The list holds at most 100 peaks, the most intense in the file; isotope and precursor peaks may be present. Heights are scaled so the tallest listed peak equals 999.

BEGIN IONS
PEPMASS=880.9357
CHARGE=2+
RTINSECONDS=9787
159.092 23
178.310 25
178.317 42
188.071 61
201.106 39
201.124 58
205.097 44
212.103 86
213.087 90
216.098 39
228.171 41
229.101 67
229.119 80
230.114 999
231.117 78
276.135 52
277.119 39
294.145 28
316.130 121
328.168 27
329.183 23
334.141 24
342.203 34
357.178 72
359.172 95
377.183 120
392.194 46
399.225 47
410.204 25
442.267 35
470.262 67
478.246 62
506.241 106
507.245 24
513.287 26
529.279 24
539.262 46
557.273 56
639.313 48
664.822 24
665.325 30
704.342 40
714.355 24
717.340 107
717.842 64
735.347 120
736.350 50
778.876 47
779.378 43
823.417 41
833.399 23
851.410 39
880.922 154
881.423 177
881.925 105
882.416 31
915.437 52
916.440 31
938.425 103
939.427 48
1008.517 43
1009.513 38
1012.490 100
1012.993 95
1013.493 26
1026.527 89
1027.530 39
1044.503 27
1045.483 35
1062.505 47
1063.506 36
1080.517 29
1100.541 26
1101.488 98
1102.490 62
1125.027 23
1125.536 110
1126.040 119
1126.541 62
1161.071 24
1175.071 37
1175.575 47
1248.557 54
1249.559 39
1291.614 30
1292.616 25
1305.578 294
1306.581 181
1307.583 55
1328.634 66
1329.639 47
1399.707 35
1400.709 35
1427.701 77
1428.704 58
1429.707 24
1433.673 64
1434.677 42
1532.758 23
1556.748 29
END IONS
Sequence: DLIGAPNPTFPNFFPN
Match probability: 99%
PTMs: none; Elemental formula: C84H117N19O23; Explained intensity: 39%; Protein match: Glutaminyl-peptide cyclotransferase (QPCT, Q16769); Position in protein: 248-263; Neutral mass: 1759.857 Da; Cleavage: one end was not made by the enzyme; Stretches of unproven order: D1-L2, P6-N7, P8-F10, P11-F13, P15-N16
Fragment ions:
a2	201.12
y2-H2O	212.10
y2-NH3	213.09
b2	229.12
y2	230.11
y2 iso1	231.12
b3	342.20
y3-H2O	359.17
y3	377.18
b4	399.23
internal PNPT	410.20
a5	442.27
b5	470.26
y4-H2O	506.24
y4-H2O iso1	507.25
internal PNPTF	557.27
internal PTFPNF	704.34
y6	735.35
y6 iso1	736.35
b10-H2O	1008.52
b10-H2O iso1	1009.51
b10	1026.53
b10 iso1	1027.53
y9-H2O	1062.51
y9-H2O iso1	1063.51
y9	1080.52
y11	1291.61
y11 iso1	1292.62
y14	1532.76

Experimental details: Sample from Homo sapiens. Conditions of this sample: method: Orbitrap Fusion Lumos, chymotrypsin digest, EThcD. Digestion protease: chymotrypsin. How were the ions fragmented? By HCD.